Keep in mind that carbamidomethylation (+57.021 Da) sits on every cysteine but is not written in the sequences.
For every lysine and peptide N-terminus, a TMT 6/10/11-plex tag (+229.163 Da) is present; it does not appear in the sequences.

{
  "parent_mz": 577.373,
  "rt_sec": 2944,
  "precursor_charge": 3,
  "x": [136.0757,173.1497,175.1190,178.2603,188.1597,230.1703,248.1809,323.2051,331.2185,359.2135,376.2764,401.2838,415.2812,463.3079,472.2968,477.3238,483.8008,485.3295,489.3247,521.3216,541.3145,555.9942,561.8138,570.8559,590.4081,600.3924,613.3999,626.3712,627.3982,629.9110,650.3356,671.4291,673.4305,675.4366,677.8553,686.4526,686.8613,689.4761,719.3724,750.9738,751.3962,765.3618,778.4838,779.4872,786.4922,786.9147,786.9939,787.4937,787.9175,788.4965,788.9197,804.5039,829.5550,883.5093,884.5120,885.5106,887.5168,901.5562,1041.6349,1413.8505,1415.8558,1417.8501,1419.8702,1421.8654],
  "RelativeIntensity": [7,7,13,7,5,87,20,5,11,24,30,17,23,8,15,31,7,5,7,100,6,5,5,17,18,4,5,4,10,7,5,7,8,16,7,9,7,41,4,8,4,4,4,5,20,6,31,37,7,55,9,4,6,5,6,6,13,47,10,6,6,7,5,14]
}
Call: ELKPDVITK (secure, 99%)
Modified residues: only the fixed ones
Elemental formula: C71[13C]12H143N14[15N]3O21
Explained intensity: 54%
Bond coverage: 8 of 8
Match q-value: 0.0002
Measured neutral mass: 1729.097 Da
Residues the ladder does not order: none
Labelled peaks: b5 2+ 521.3216 | intact tag 230.1703 | y6 901.5562 | y4 689.4761 | y2 477.3238 | y1 376.2764 | b1 359.2135 | b3 2+ 415.2812 | y5-H2O 786.4922 | y3 590.4081 | b6 2+ 570.8559 | b2 472.2968 | a1 331.2185 | b7 2+ 627.3982 | b5 1041.6349 | y8 2+ 686.4526 | y7 2+ 629.9110 | b3 829.5550 | y5 804.5039

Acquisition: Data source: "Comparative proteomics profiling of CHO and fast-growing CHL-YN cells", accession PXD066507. Origin (species): Cricetulus griseus. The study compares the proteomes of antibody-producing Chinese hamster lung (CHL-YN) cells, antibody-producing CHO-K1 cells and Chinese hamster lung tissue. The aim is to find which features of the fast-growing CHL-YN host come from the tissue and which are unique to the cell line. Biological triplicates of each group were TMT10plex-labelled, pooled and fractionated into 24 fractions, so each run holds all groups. Experimental condition: tmt channels: CHO-K1-IgG cells, CHL-YN-IgG cells, lung tissue (triplicates); fraction: 12. Enzyme: trypsin. MS instrument: Orbitrap Fusion Lumos | fragmentation: HCD.